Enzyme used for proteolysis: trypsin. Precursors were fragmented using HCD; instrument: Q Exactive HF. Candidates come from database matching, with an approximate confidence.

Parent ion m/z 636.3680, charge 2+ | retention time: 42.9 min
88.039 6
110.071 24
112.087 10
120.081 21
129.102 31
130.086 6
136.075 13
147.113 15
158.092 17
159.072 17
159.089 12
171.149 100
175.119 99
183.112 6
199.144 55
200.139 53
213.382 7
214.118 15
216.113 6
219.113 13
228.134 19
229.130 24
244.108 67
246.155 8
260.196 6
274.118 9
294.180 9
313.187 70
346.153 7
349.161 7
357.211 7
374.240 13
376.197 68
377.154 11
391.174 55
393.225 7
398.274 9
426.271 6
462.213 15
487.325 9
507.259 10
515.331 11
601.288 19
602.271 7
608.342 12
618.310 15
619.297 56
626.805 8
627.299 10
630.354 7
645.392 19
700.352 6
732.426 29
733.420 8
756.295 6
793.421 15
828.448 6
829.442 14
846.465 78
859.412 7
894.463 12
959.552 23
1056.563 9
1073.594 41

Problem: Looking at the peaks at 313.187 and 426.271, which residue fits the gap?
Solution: The distance between the peaks is 113.084, which fits the residue mass of leucine or isoleucine (L/I), 113.084.

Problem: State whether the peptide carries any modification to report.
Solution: Modifications to report: none.

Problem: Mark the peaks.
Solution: 129.102 is y_1-H2O, 130.086 is y_1-NH3, 147.113 is y_1, 171.149 is a_2, 199.144 is b_2, 260.196 is y_2, 313.187 is b_3, 357.211 is y_3-NH3, 374.240 is y_3, 398.274 is a_4, 426.271 is b_4, 487.325 is y_4, 645.392 is y_6, 732.426 is y_7, 829.442 is y_8-NH3, 846.465 is y_8, 959.552 is y_9, 1056.563 is y_10-NH3, 1073.594 is y_10

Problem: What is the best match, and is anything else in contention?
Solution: VVNINSGTLNLK
Chance of being right: 0.99